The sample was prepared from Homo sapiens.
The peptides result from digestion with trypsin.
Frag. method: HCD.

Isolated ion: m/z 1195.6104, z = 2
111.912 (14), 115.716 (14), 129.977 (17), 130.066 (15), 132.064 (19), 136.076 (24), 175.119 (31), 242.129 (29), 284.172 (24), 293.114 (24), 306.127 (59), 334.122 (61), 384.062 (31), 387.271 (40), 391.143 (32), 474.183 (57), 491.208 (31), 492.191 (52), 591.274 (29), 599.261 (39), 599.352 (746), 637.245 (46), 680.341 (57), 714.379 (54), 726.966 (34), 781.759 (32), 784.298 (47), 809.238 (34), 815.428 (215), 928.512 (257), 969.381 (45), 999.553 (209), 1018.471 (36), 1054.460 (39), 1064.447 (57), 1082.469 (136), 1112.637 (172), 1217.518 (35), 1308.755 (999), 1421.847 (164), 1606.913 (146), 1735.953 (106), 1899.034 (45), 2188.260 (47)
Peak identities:
ion	m/z
Imm-Y	136.076
y1	175.119
YE internal	293.114
a2	306.127
b2	334.122
y3	387.271
b3	391.143
b4-18	474.183
b4	492.191
y5	599.352
b5-18	637.245
y6	714.379
b6	784.298
y7	815.428
y8	928.512
b8	969.381
y9	999.553
b9-64	1018.471
b9-18	1064.447
b9	1082.469
y10	1112.637
y12	1308.755
y13	1421.847
y15	1606.913
y16	1735.953
y17	1899.034
First choice: M[Oxidation]WGTYEGQLPVLAITDPDVIR
Reliability: 99%
Modified residues: oxidation on M1 | Formula: C108H168N26O33S | Theoretical neutral mass: 2389.1988 Da | Mass error: +3.1 ppm | Matched intensity: 88% | Bonds covered: 15 of 20 | From protein: Cytochrome P450 3A5 (CYP3A5, P20815) | Residues: 71-91 | Organism: Homo sapiens | Precursor neutral mass: 2389.206 Da